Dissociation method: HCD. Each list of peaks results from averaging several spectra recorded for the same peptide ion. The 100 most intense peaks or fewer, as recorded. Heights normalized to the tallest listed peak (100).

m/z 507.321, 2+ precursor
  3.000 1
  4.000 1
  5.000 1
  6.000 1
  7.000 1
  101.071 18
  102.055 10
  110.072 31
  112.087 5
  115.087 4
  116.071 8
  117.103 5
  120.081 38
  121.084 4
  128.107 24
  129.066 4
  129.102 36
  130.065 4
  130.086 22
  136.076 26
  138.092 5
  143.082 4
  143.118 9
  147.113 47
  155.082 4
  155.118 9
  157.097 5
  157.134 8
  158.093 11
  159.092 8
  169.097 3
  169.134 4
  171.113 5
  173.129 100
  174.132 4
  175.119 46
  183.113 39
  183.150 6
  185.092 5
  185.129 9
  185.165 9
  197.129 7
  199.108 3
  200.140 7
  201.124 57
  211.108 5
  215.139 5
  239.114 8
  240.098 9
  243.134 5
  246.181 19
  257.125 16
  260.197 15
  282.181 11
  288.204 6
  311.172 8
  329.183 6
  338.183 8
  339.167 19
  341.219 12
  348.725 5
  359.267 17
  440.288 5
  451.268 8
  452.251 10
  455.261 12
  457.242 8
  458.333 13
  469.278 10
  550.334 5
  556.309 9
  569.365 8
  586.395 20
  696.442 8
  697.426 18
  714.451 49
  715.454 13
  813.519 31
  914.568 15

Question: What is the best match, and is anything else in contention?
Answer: VTVQQVLVK
Confidence in the match: 99%
Runners-up: nothing close

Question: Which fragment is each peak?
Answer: 173.13 (a2); 201.12 (b2); 714.45 (y6); 147.11 (y1); 183.11 (b2-H2O); 129.10 (y1-H2O); 813.52 (y7); 130.09 (y1-NH3); 586.40 (y5); 246.18 (y2); 697.43 (y6-NH3); 101.07 (Q immonium); 359.27 (y3); 257.13 (internal QQ); 914.57 (y8); 715.45 (y6 13C); 458.33 (y4); 341.22 (internal QVL); 455.26 (internal VQQV); 282.18 (b3-H2O); 469.28 (internal QQVL); 556.31 (b5); 457.24 (internal TVQQ); 311.17 (internal TVQ-H2O); 569.37 (y5-NH3); 329.18 (internal TVQ); 440.29 (internal QVLV); 174.13 (a2 13C)

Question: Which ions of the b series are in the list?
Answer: b2 and b5.

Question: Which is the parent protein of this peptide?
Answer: Adenine deaminase (ade, P31441), residues 352 to 360.

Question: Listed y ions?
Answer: y1, y2, y3, y4, y5, y6, y7 and y8.

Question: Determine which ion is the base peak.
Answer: The m/z 173.129 peak is a2, meaning the first 2 residues (VT), charge 1+, minus CO.